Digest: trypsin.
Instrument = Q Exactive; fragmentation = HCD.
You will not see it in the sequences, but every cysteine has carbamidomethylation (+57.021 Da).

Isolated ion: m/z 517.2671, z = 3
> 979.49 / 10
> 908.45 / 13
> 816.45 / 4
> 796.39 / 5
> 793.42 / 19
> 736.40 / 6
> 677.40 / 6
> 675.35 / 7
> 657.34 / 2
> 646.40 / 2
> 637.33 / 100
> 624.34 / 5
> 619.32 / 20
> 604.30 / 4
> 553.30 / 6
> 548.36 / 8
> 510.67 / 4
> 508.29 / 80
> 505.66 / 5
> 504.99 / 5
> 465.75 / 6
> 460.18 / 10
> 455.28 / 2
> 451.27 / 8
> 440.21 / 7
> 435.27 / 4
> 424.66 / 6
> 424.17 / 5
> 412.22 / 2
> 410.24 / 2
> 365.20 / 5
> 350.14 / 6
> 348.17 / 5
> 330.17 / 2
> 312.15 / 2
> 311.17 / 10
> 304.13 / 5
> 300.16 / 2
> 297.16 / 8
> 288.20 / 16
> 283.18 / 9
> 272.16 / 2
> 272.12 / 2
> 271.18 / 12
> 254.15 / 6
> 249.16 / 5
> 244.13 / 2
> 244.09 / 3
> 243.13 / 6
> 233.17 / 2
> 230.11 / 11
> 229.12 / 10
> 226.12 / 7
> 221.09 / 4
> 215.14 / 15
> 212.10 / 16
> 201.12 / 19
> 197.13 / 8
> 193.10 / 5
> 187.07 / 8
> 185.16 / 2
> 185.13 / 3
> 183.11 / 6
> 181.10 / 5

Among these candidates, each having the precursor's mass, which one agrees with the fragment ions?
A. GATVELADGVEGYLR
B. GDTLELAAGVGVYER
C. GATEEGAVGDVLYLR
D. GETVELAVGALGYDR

GATVELADGVEGYLR, listed as A. Matching the b and y ions to the spectrum gives 9 for A, 1 for B, 3 for C and 2 for D.

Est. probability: 99%
Fragment assignments:
  183.11 int TV-H2O
  185.13 int LA
  187.07 int AD
  193.10 int GY-CO
  201.12 int TV
  212.10 b3-H2O
  215.14 int EL-CO
  221.09 int GY
  229.12 int VE
  230.11 b3
  243.13 int EL
  244.09 int ADG
  254.15 int ATV-H2O
  271.18 y2-NH3
  272.12 int DGV
  272.16 int ATV
  288.20 y2
  300.16 int LAD
  311.17 b4-H2O
  312.15 int TVE-H2O
  330.17 int TVE
  350.14 int EGY
  440.21 b5-H2O
  451.27 y3
  508.29 y4
  553.30 b6-H2O
  619.32 y5-H2O
  624.34 b7-H2O
  637.33 y5
  736.40 y6
  793.42 y7
  796.39 b9-H2O
  908.45 y8
  979.49 y9